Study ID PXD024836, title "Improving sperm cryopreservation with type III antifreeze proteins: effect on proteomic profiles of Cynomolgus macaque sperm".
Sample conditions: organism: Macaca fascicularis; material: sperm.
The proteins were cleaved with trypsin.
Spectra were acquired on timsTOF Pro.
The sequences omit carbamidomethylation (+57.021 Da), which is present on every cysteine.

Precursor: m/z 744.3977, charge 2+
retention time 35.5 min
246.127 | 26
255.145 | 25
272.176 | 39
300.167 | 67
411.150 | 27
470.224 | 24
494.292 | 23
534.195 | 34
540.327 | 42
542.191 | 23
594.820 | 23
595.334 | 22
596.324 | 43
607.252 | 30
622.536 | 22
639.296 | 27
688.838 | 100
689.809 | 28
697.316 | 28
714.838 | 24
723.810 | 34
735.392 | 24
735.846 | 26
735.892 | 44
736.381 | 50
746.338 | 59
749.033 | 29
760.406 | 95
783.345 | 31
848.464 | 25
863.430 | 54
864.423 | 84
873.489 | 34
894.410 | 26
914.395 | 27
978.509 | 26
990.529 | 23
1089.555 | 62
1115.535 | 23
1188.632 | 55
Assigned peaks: 760.406 -> y7 | 873.489 -> y8 | 1089.555 -> y10 | 1188.632 -> y11 | 594.820 -> y11²⁺ | 300.167 -> b2 | 272.176 -> a2 | 735.392 -> p-H2O²⁺ | 735.892 -> p-NH3²⁺
Matches: {"WLVTDIEGADLKK": 0.60}
Precursor neutral mass: 1486.781 Da